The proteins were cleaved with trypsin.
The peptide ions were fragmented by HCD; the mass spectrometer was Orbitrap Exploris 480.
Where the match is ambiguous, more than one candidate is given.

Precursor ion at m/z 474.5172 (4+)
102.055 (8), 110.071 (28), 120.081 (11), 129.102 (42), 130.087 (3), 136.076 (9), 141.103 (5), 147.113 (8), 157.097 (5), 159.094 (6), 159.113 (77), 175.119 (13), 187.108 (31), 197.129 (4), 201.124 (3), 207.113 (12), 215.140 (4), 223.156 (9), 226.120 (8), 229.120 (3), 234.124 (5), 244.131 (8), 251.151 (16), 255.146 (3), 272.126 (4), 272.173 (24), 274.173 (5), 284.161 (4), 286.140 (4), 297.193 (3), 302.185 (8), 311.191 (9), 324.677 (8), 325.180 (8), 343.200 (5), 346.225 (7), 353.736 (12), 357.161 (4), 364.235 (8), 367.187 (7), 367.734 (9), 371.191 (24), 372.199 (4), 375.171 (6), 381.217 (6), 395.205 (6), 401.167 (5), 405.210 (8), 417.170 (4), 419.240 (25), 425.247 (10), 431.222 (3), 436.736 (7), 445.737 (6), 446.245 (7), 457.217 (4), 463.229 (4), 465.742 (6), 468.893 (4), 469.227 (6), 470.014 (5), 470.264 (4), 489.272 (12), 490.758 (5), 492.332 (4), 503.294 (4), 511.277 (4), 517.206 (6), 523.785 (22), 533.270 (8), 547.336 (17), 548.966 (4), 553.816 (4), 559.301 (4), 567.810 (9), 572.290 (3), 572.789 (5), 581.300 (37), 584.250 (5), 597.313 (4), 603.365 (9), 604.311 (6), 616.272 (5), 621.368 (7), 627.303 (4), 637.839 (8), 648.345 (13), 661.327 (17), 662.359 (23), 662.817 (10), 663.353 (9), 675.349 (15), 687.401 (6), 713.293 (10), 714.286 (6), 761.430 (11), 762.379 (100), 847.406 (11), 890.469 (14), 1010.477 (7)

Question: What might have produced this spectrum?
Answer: HLLKEIN[Deamidated]GVEVDKFPR (0.99)

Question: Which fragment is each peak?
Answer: 102.055 is imm E, 110.071 is imm H, 120.081 is imm F, 175.119 is y1, 223.156 is a2, 251.151 is b2, 255.146 is y2-NH3, 272.126 is int N[Deamidated]GV, 272.173 is y2, 274.173 is y4 2+, 286.140 is int IN[Deamidated]G, 302.185 is b5-H2O 2+, 311.191 is b5 2+, 343.200 is int VDK, 346.225 is b3-H2O, 364.235 is b3, 367.734 is b6 2+, 381.217 is y6 2+, 401.167 is int N[Deamidated]GVE, 419.240 is y3, 425.247 is b7 2+, 436.736 is y7-H2O 2+, 445.737 is y7 2+, 470.014 is precursor-H2O 4+, 470.264 is precursor-NH3 4+, 492.332 is b4, 503.294 is b9 2+, 511.277 is y13 3+, 523.785 is y9 2+, 547.336 is y4, 548.966 is y14 3+, 559.301 is b10-NH3 2+, 567.810 is b10 2+, 572.290 is y10-H2O 2+, 572.789 is y10-NH3 2+, 581.300 is y10 2+, 603.365 is b5-H2O, 621.368 is b5, 637.839 is y11 2+, 662.359 is y5, 761.430 is y6, 890.469 is y7

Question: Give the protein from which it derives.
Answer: Aspartate--tRNA ligase (aspS, F0RAR2, Cellulophaga lytica), residues 257 to 272.

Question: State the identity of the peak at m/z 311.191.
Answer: m/z 311.191 is labelled b5 2+, which refers to the first 5 residues (HLLKE), charge 2+.